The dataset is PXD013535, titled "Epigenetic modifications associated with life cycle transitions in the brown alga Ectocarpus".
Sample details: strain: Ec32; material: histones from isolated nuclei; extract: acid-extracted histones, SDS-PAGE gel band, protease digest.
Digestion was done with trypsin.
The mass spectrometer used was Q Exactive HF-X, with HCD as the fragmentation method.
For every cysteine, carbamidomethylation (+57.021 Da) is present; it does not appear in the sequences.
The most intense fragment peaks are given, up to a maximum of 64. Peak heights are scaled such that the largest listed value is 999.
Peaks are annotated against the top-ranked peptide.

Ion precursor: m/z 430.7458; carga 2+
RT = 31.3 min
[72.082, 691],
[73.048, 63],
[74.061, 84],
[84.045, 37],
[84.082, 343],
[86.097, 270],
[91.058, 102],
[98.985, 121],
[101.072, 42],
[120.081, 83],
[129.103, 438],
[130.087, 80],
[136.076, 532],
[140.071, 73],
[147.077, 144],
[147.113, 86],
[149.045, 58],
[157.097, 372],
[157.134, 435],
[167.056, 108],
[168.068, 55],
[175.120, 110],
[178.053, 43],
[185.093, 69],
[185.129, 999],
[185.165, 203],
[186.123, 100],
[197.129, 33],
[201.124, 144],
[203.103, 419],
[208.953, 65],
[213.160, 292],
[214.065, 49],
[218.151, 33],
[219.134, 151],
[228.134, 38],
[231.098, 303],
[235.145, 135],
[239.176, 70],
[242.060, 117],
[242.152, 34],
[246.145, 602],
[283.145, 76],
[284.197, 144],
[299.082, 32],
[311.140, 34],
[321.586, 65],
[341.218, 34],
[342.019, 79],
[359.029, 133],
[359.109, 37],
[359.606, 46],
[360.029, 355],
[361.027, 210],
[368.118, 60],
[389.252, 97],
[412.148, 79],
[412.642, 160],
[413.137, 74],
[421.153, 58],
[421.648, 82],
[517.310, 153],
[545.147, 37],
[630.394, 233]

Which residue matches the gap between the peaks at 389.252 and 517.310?
The distance between the peaks is 128.058, which fits the residue mass of glutamine (Q), 128.059.

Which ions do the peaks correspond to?
74.061  a1
84.045  immonium E-H2O
86.097  immonium L/I
101.072  immonium Q
175.120  y1
203.103  a2
231.098  b2
389.252  y3
517.310  y4
630.394  y5

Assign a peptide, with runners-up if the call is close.
TELQTLR - very likely, 90%

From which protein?
Ribosomal protein L35, isoform CRA_b (Esi_0026_0025, D8LJI2), residues 26 to 32.

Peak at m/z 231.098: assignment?
That's b2 at m/z 231.098, in other words the first 2 residues (TE), charge 1+.